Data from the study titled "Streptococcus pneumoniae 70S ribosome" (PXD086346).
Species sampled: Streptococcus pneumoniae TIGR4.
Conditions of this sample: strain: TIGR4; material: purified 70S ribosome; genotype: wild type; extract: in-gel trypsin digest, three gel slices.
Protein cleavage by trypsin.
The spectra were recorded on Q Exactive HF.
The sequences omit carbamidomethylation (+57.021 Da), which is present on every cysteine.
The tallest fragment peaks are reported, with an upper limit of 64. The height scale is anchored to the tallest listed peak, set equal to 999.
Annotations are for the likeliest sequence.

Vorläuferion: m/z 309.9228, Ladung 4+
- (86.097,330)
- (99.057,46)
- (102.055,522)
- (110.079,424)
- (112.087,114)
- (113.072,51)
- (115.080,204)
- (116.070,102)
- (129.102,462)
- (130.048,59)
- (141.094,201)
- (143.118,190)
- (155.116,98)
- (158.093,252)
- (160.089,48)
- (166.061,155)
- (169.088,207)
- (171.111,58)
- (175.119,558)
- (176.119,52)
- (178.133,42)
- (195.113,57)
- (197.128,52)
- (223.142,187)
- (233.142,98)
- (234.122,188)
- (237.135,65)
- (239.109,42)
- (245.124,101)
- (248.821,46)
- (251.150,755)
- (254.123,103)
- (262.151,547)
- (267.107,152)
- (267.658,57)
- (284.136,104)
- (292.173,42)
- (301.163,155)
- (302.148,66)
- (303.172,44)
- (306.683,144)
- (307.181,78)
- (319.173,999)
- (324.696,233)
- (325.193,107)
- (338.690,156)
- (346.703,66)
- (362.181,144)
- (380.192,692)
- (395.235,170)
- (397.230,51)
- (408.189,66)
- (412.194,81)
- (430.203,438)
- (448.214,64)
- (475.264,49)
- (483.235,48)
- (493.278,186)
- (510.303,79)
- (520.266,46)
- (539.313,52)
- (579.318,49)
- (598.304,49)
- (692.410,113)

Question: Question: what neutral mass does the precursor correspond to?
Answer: (m/z − 1.00728) × 4 = 1235.662 Da.

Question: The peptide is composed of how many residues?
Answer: The peptide is 11 residues long.

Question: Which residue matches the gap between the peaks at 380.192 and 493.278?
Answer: The gap amounts to 113.086; the matching residue is leucine or isoleucine (L/I) at residue mass 113.084.

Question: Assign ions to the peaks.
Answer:
mz,ion
175.119,y(1)
262.151,y(2)
319.173,y(3)
160.089,y(3)²⁺
448.214,y(4)
251.150,b(2)
380.192,b(3)
493.278,b(4)
395.235,b(7)²⁺
158.093,y(1)-NH3
245.124,y(2)-NH3
301.163,y(3)-H2O
302.148,y(3)-NH3
430.203,y(4)-H2O
233.142,b(2)-H2O
362.181,b(3)-H2O
475.264,b(4)-H2O
267.107,internal-HE
86.097,imm. L/I
102.055,imm. E
112.087,imm. R-NH3

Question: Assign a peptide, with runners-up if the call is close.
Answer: LHELKPAEGSR
How sure: confident
Competing matches: -